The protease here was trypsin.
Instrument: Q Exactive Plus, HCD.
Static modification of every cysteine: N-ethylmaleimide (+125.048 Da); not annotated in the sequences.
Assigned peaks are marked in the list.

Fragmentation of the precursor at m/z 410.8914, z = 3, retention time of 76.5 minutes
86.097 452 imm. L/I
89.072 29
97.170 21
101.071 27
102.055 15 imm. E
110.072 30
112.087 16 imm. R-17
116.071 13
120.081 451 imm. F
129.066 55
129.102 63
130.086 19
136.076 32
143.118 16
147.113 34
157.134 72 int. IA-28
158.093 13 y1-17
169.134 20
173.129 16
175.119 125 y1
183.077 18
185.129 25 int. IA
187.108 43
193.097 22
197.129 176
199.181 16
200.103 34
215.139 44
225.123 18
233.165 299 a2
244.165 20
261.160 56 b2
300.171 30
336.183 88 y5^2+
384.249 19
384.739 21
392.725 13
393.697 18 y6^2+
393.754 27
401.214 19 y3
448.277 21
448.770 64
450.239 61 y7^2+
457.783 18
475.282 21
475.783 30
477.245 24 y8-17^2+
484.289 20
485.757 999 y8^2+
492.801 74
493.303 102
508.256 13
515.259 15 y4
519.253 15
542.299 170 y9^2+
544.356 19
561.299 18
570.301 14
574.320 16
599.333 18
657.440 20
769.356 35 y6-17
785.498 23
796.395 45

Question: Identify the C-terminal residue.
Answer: Arginine, symbol R.

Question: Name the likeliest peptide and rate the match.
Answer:
1. FIAIDRNPER (99%)

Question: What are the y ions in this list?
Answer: y1, y3, y4, y5, y6, y7, y8 and y9.